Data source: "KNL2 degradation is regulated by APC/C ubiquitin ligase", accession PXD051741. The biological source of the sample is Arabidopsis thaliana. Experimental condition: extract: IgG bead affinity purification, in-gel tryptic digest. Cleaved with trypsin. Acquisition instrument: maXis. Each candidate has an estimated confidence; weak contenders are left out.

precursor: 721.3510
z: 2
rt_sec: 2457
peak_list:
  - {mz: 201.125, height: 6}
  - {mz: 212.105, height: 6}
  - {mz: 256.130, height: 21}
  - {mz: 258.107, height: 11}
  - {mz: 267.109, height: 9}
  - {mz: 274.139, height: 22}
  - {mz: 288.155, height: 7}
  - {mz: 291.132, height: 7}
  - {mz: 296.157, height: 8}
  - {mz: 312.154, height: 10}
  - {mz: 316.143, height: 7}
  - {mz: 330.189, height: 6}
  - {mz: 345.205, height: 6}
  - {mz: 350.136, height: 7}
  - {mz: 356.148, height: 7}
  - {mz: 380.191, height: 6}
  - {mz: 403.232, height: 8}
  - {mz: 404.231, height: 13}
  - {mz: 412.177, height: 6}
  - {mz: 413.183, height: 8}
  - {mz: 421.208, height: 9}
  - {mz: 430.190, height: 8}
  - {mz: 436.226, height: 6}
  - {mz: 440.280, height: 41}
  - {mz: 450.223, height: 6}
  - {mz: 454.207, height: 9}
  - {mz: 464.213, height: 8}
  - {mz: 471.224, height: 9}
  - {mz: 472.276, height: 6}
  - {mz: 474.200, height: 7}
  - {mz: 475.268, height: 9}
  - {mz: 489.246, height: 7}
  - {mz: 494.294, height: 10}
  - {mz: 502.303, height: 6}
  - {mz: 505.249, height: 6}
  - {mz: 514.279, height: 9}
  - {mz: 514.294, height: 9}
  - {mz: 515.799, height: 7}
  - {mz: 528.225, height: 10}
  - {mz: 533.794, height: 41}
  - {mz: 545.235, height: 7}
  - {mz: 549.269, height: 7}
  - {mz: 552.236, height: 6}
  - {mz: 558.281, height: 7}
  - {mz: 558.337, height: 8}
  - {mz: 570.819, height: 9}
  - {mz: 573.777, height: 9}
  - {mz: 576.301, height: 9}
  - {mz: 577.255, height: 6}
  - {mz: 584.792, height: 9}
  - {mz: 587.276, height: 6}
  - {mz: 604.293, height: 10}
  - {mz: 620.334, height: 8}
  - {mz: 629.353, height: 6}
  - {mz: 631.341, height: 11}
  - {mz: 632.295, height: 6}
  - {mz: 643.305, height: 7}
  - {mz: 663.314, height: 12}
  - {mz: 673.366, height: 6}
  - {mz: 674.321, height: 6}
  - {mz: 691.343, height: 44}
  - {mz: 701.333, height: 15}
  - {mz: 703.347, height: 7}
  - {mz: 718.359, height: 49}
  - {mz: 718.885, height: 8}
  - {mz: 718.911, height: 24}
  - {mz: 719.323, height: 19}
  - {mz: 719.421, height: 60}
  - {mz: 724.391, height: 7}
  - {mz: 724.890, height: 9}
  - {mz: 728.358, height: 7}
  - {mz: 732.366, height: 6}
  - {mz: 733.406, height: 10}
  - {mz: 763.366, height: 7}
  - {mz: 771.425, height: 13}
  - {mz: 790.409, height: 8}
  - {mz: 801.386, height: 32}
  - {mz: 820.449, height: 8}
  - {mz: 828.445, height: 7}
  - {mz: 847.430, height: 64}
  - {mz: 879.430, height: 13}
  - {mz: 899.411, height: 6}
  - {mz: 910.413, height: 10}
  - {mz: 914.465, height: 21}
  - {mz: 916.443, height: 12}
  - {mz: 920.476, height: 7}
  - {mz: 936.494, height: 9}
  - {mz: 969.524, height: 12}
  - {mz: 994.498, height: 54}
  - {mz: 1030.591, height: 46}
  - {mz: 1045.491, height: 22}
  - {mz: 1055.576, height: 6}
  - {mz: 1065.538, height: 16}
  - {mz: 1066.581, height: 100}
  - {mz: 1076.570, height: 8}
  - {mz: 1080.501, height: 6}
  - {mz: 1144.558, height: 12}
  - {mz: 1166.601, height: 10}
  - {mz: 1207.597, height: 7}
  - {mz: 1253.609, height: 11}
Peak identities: 404.231: y3+, 475.268: y4+, 691.343: y6+, 790.409: y7+, 847.430: y8+, 994.498: y9+, 1065.538: y10+, 1166.601: y11+, 1253.609: y12+, 201.125: y2-NH3+, 587.276: y5-NH3+, 674.321: y6-NH3+, 489.246: y9-NH3++, 258.107: b3-H2O+, 430.190: b5-H2O+, 577.255: b6-H2O+, 474.200: int. SEAW
Suggested sequence: TSSTAFGVSEAWAK - confident, 99%
Molecular formula: C64H96N16O22
Calculated monoisotopic mass: 1440.6885 Da
Precursor error: -0.7 ppm
Share of listed intensity explained: 21%
Neutral mass: 1440.687 Da
Order taken from the database: T1-S2, S9-E10, W12-K14